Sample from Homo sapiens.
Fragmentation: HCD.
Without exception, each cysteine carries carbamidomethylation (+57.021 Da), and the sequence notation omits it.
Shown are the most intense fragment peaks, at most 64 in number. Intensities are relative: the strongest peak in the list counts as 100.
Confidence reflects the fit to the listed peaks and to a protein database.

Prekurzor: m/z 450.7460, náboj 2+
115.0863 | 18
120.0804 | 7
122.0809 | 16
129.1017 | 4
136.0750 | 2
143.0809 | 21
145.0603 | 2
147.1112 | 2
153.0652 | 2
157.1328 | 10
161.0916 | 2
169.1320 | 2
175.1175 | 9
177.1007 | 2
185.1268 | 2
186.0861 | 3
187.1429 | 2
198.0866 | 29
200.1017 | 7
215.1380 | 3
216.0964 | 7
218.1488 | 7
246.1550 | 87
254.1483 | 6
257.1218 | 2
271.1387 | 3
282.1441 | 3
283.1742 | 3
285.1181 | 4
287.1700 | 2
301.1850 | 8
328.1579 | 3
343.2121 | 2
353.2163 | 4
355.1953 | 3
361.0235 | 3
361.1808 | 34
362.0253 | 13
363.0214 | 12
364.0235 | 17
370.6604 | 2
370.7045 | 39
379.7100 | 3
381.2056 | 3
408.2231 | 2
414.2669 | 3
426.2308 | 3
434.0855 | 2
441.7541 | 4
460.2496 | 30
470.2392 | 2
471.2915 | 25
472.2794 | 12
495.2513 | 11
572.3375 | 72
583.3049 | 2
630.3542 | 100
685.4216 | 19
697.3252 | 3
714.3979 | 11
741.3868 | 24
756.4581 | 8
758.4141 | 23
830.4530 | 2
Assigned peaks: 115.09 -> a2 | 143.08 -> b2 | 175.12 -> y1 | 186.09 -> QG internal | 200.10 -> AQ internal | 246.16 -> y2 | 257.12 -> AQG internal | 271.14 -> b3 | 287.17 -> y5²⁺ | 328.16 -> b4 | 361.18 -> y3 | 370.70 -> y7-H2O²⁺ | 379.71 -> y7²⁺ | 460.25 -> y4 | 630.35 -> y6 | 741.39 -> y7-NH3 | 758.41 -> y7
Candidate: AAQGLVDAR
Probability correct: 99%
Other contenders: -
Modifications: none; Calculated mass: 899.4825 Da; Precursor mass error: -5.6 ppm; From protein: Protein odd-skipped-related 2 (OSR2, Q8N2R0); Location: 74-82; Taxon: Homo sapiens